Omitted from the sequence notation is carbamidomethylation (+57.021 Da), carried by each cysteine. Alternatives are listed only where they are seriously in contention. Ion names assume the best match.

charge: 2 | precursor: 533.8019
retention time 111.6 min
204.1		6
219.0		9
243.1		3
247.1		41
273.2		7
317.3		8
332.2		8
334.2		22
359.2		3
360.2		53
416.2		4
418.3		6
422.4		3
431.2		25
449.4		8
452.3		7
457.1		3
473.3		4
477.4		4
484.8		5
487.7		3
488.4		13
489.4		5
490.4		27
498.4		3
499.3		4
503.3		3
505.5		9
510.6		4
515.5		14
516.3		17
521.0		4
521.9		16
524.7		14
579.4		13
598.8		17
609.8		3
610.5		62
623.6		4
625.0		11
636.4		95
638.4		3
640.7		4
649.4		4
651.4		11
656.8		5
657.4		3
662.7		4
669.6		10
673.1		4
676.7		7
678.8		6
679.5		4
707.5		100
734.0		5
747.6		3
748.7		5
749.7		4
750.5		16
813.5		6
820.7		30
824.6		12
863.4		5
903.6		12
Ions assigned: no ion series assigned
ID: none found
Neutral mass: 1065.589 Da

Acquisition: The sample derives from Staphylococcus aureus subsp. aureus str. Newman. The digestion used trypsin. Which fragmentation method? CID. The fragment scans are low resolution (about ±0.5 m/z).